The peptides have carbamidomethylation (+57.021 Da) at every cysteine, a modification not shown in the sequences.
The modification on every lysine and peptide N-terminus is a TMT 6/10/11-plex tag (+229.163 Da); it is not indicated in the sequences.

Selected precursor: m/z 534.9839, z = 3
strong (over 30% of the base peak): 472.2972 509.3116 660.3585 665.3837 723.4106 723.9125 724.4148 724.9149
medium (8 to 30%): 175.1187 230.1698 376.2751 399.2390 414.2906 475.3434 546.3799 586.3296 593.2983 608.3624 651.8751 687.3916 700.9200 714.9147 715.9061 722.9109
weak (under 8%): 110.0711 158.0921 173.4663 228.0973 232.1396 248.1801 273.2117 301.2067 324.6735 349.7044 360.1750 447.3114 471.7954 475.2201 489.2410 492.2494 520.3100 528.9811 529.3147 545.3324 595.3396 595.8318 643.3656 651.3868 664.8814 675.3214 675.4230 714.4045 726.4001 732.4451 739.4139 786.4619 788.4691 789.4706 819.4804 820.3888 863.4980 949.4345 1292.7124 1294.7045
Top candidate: ALMDKPTNVR 0.99
Modified residues: only the fixed ones | Chemical formula: C64[13C]8H125N17[15N]2O19S | Monoisotopic mass: 1601.9329 Da | Intensity explained: 36% | Bond coverage: 8 of 9 | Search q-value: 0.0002 | From protein: Elongation factor 2 (CTHT_0033570, G0S5T7) | Order not shown by the fragments: P6-T7
Assigned peaks: 158.0921 is y1-NH3, 175.1187 is y1, 230.1698 is whole tag, 273.2117 is a1, 301.2067 is b1, 414.2906 is b2, 472.2972 is y6++, 509.3116 is b5++, 528.9811 is precursor-H2O+++, 529.3147 is precursor-H2O+++ iso1, 545.3324 is b3, 586.3296 is y5, 608.3624 is b7++, 643.3656 is y9-NH3++, 651.8751 is y9++, 660.3585 is b4, 665.3837 is b8++, 714.9147 is b9++

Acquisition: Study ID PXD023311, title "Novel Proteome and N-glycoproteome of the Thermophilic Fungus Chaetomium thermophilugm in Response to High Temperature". The analysed material came from Thermochaetoides thermophila. Recorded for this sample: strain: CGMCC 3.17990; material: mycelium; medium: CCM medium; time: 3 days growth; temperature: 30, 50 and 55 °C mixed in one TMT set; fraction: 3. Peptides were produced with trypsin as the protease. Instrument used: Q Exactive Plus. Fragmentation used: HCD.